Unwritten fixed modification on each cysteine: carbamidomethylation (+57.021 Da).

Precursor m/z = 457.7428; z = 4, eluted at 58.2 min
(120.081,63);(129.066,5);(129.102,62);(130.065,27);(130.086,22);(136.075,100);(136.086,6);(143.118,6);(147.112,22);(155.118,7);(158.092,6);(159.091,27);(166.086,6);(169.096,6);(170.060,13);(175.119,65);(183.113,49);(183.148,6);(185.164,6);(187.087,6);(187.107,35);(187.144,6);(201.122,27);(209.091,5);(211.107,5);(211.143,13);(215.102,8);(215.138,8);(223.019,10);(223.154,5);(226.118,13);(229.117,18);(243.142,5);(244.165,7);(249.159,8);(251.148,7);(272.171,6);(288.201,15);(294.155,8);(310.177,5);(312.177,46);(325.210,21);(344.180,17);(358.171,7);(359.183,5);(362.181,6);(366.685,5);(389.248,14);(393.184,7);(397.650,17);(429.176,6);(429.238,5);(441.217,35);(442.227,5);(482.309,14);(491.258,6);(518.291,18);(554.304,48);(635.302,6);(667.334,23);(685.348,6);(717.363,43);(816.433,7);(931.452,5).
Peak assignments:
136.075,immonium Y
158.092,y1-NH3
175.119,y1
187.107,DV-CO internal
201.122,a2
211.107,b2-H2O
215.102,DV internal
229.117,b2
243.142,NK internal
310.177,b3-H2O
312.177,y2
358.171,NKD internal
359.183,y5^2
441.217,y3
442.227,b4
554.304,y4
667.334,b6-H2O
685.348,b6
717.363,y5
816.433,y6
931.452,y7
Assignment: EVVNKDVLDVYIEHR - 0.99
Modified residues: none
Formula: C81H130N22O26
Theoretical neutral mass: 1826.9527 Da
Precursor mass error: -5.8 ppm
Explained intensity: 46%
Bond coverage: 10 of 14
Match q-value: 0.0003
Protein: DNA replication licensing factor MCM7 (Mcm7, Q61881)
Location: 92-106
Species: Mus musculus
Observed mass: 1826.942 Da
Residues the ladder does not order: E1-V2, V3-N4, K5-D6, V7-L8

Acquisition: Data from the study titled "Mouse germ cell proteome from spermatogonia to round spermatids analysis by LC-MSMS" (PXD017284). Biological source: Mus musculus. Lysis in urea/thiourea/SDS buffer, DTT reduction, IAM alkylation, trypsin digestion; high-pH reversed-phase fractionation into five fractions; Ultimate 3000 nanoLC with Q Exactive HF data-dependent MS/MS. Sample conditions: material: male germ cells; fraction: fraction 2. The protease here was trypsin. Fragment spectra were generated by HCD and measured on Q Exactive HF.